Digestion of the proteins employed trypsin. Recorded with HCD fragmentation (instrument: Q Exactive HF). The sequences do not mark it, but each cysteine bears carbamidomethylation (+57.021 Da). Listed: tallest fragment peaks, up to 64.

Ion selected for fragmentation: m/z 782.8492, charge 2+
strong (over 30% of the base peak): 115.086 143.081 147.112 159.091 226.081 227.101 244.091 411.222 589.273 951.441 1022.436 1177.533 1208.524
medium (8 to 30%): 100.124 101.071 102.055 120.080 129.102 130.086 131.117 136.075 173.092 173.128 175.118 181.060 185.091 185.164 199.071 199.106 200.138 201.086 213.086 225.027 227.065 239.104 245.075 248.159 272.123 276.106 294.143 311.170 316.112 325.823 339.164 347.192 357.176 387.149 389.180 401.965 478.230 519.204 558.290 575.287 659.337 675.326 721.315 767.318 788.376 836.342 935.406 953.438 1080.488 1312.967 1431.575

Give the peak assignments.
102.06: a1+
129.10: y1-H2O+
130.09: y1-NH3+
147.11: y1+
159.09: immonium W
173.09: AE-CO internal
201.09: AE internal
226.08: b2-H2O+
227.07: b2-NH3+
244.09: b2+
339.16: b3-H2O+
347.19: y3+
357.18: b3+
478.23: y4+
721.32: y6+
836.34: y7+
935.41: y8+
1022.44: y9+
1208.52: y10+

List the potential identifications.
ENIWSVDNEMAEK
Confidence: confident, 99%
Not ruled out: none

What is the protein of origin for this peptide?
Uncharacterized protein At2g44760 (O80515, Arabidopsis thaliana), residues 86 to 98; it is shared, with other genes numbering 5.